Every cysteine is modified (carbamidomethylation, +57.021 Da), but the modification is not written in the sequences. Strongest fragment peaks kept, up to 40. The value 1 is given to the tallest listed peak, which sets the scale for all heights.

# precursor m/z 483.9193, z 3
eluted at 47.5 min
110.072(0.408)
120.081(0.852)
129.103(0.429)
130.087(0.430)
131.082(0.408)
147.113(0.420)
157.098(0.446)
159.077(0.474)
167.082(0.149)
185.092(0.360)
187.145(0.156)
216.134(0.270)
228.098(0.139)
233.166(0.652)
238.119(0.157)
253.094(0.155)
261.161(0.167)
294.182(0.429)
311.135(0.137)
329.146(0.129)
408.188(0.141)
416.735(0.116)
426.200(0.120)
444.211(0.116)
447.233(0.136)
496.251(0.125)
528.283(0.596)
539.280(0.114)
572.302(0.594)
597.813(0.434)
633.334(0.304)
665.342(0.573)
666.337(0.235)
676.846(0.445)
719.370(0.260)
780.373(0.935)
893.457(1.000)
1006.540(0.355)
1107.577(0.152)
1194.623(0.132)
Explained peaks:
147.113 y1
294.182 y2
528.283 y4
665.342 y5
780.373 y6
893.457 y7
447.233 y7^2+
1006.540 y8
1107.577 y9
1194.623 y10
597.813 y10^2+
633.334 y11^2+
676.846 y12^2+
185.092 b2
444.211 b5
129.103 y1-H2O
130.087 y1-NH3
167.082 b2-H2O
238.119 b3-H2O
426.200 b5-H2O
539.280 b6-H2O
496.251 b10-H2O^2+
157.098 a2
131.082 internal SA-CO
159.077 internal SA
253.094 internal N[+0.9840]H
110.072 Imm-H
120.081 Imm-F
Assignment: PSASTLLN[+0.9840]HSFFK
How sure: 99%
Close rivals: n/a
Mods: deamidation on N8
Calculated monoisotopic mass: 1448.7300 Da
Error: +4.2 ppm
From protein: STE20-related kinase adapter protein alpha (STRADA, Q7RTN6)
Protein positions: 368-380
Protein's organism: Homo sapiens
Order taken from the database: S10-F11

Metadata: The sample derives from Homo sapiens. Protease used: trypsin. These are HCD spectra.